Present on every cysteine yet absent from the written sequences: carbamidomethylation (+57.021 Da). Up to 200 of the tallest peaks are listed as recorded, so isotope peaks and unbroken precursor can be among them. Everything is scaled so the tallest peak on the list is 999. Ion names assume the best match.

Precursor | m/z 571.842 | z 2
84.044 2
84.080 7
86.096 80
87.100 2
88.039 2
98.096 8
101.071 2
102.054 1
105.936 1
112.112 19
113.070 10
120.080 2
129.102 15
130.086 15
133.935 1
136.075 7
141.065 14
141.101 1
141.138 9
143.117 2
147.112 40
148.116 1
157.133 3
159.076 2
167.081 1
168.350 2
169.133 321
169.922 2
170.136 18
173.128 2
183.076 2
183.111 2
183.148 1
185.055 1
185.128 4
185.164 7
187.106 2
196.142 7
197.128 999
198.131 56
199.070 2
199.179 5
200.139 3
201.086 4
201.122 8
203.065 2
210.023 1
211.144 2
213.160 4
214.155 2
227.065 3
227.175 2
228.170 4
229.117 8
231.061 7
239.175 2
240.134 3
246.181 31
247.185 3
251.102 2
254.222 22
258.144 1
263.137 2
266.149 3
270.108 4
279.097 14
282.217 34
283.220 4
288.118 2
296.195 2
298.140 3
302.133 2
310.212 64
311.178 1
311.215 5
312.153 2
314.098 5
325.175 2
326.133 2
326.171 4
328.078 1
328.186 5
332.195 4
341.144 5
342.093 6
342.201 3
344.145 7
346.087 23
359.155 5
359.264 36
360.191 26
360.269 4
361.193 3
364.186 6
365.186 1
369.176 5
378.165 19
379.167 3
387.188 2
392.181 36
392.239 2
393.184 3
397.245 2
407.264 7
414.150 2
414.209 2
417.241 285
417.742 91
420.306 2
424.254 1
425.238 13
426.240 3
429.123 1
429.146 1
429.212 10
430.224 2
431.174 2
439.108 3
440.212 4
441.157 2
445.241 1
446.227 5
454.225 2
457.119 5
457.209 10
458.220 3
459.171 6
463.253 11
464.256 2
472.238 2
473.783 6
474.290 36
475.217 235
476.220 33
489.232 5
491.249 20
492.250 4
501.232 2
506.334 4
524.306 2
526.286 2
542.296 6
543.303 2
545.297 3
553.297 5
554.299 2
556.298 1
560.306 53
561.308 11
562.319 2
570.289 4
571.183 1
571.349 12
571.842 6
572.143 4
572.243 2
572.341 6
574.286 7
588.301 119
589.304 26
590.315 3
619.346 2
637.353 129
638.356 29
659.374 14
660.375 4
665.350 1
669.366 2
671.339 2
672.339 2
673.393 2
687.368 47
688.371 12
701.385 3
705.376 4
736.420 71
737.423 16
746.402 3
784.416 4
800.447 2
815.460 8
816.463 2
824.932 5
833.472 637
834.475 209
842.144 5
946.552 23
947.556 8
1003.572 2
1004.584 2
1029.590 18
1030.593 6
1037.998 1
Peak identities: y1 +K (147.112), y2 +V (246.181), y3 +I (359.264), y4 +D (474.290), y5 +Y (637.353), y6 +V (736.420), y7 +P (833.472), y7 2+ (417.241), y8 +I (946.552), y8 2+ (473.783), y9 +G (1003.572), b2 +[+26.0157]-LG (197.128), b3 +I (310.212), b4 +P (407.264), b5 +V (506.334), b7 +YD (784.416), y1-H2O (129.102), y1-NH3 (130.086), y2-H2O (228.170), y5-H2O (619.346), y7-H2O (815.460), a1 (112.112), a2 (169.133), a3 (282.217), precursor 2+ (571.842), internal-IP-CO (183.148), internal-IV-CO (185.164), internal-DI-CO (201.122), internal-IP (211.144), internal-IV (213.160), internal-DI (229.117), internal-YD-CO (251.102), internal-VY (263.137), internal-YD (279.097), internal-DIV (328.186), internal-PVY (360.191), internal-VYD (378.165), internal-YDI (392.181), internal-PVYD (475.217), internal-VYDI (491.249), internal-PVYDI (588.301), internal-PVYDIV (687.368), imm(K-NH3) (84.080), imm(L/I) (86.096), imm(D) (88.039), imm(Y) (136.075), imm(L/I) isotope (87.100), y1 isotope (148.116), a2 isotope (170.136), b2 isotope (198.131), y2 isotope (247.185), a3 isotope (283.220), b3 isotope (311.215), y3 isotope (360.269), internal-PVY isotope (361.193), internal-VYD isotope (379.167), internal-YDI isotope (393.184), y7 2+ isotope (417.742), internal-PVYD isotope (476.220), internal-VYDI isotope (492.250), precursor 2+ isotope (572.341), internal-PVYDI isotope (589.304), y5 isotope (638.356), internal-PVYDIV isotope (688.371), y6 isotope (737.423), y7-H2O isotope (816.463), y7 isotope (834.475), y8 isotope (947.556), y9 isotope (1004.584)
Peptide call: [+26.0157]-LGIPVYDIVK (prob. 0.70)

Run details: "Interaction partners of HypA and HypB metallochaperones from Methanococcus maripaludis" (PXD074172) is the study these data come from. Taxonomy: Methanococcus maripaludis. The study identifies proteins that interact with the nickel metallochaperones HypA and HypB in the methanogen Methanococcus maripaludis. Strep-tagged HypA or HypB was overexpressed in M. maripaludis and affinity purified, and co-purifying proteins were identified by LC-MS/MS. Sample details: material: Strep-Tactin affinity-purified protein complexes. The peptides result from digestion with trypsin. The instrument was Orbitrap Fusion Lumos.